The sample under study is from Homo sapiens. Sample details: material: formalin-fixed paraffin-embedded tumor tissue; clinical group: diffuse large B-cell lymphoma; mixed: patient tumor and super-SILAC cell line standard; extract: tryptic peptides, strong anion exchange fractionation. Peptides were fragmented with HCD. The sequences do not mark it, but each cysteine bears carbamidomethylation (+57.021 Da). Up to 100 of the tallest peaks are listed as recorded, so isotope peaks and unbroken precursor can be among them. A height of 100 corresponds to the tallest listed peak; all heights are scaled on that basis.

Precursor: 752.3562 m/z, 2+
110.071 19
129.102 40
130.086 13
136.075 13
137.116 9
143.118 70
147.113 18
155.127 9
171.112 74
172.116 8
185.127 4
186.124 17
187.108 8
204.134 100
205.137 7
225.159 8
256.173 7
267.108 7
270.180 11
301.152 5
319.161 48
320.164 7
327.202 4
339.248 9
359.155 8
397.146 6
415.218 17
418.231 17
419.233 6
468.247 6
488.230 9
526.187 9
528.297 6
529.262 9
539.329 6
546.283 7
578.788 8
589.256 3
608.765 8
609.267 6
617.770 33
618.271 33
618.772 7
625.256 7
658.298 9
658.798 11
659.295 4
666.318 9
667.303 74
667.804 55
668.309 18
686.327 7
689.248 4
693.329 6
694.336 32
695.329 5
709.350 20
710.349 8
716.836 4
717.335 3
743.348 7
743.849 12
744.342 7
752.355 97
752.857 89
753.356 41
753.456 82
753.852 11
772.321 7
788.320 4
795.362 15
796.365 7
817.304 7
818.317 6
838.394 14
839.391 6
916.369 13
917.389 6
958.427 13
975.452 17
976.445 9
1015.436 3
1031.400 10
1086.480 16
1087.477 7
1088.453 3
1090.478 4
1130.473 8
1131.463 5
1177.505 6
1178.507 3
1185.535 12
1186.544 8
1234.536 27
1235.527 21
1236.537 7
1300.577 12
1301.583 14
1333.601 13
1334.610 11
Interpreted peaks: {"147.113": "y1", "204.134": "y2", "319.161": "y3", "418.231": "y4", "546.283": "y5", "709.350": "y6", "838.394": "y7", "975.452": "y8", "488.230": "y8^2", "1090.478": "y9", "1177.505": "y10", "589.256": "y10^2", "1234.536": "y11", "617.770": "y11^2", "1333.601": "y12", "667.303": "y12^2", "716.836": "y13^2", "171.112": "b2", "270.180": "b3", "327.202": "b4", "529.262": "b6", "666.318": "b7", "795.362": "b8", "958.427": "b9", "1086.480": "b10", "1300.577": "b12", "129.102": "y1-18", "130.086": "y1-17", "186.124": "y2-18", "187.108": "y2-17", "301.152": "y3-18", "608.765": "y11-18^2", "658.298": "y12-18^2", "143.118": "a2", "743.348": "precursor-18^2", "743.849": "precursor-17^2", "752.355": "precursor^2", "267.108": "int. HE", "359.155": "int. VGSD", "397.146": "int. GSDH", "110.071": "immonium H", "136.075": "immonium Y", "172.116": "b2 isotope", "205.137": "y2 isotope", "320.164": "y3 isotope", "419.233": "y4 isotope", "609.267": "y11-18^2 isotope", "618.271": "y11^2 isotope", "618.772": "y11^2 2nd isotope", "658.798": "y12-18^2 isotope", "659.295": "y12-18^2 2nd isotope", "667.804": "y12^2 isotope", "668.309": "y12^2 2nd isotope", "710.349": "y6 isotope", "717.335": "y13^2 isotope", "752.857": "precursor^2 isotope", "753.356": "precursor^2 2nd isotope", "753.852": "precursor^2 3rd isotope", "796.365": "b8 isotope", "839.391": "y7 isotope", "1087.477": "b10 isotope", "1178.507": "y10 isotope", "1301.583": "b12 isotope", "1334.610": "y12 isotope"}
Candidates:
1) AVVGSDHEYQVN(deam)GK - 0.99
Intensity explained: 77%
Backbone bonds with an ion: 13 of 13
Source protein: Septin-9 (SEPTIN9, Q9UHD8)
Location: 498-511
Taxon: Homo sapiens
Observed mass: 1502.698 Da
Order not fixed by the main ion series: none